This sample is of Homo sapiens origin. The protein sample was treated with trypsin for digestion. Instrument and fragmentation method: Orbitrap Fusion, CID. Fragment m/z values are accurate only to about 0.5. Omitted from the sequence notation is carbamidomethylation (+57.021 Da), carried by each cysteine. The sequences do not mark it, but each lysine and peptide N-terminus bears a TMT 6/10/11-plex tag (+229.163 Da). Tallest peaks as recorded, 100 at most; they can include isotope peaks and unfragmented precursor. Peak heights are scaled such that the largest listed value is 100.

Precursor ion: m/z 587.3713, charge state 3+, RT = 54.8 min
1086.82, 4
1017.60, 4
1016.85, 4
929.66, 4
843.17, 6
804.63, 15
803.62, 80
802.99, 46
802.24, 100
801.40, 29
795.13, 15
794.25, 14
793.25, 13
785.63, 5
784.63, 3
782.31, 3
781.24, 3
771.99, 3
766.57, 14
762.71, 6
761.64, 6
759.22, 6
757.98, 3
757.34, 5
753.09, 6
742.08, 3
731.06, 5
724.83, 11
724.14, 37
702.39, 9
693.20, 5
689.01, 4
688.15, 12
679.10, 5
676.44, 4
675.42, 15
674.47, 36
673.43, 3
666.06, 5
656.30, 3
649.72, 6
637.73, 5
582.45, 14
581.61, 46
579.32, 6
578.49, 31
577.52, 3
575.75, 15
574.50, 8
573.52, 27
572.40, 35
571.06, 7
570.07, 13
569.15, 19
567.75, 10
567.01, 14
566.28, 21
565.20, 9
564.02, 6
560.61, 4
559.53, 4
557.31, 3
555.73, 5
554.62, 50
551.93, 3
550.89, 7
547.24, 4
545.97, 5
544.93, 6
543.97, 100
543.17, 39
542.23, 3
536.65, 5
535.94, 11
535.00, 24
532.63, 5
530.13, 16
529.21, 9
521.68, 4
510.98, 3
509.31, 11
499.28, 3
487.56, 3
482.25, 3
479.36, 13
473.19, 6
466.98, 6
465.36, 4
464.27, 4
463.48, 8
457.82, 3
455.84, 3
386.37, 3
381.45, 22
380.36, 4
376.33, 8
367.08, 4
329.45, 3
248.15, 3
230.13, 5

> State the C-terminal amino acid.
That is lysine (K).

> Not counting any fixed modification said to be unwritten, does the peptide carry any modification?
The answer is no.

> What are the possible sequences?
RTLKEPNSK
Match confidence: very high
Next best: -

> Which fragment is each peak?
mz,ion
376.33,y1+
386.37,b1+
463.48,y2+
479.36,b4++
535.00,b5-H2O++
543.97,b5++
572.40,a3+
577.52,y3+
581.61,p-H2O+++
674.47,y4+
675.42,y4+ isotope
688.15,y8++
803.62,y5+
804.63,y5+ isotope
1086.82,b5+

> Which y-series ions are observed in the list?
y1, y2, y3, y4, y5 and y8.

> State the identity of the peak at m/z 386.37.
m/z 386.37 is identified as b1+, representing the first residue (R), charge 1+.

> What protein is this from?
Band 4.1-like protein 1 (EPB41L1, Q9H4G0), residues 516 to 524.

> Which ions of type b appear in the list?
b1, b4 and b5.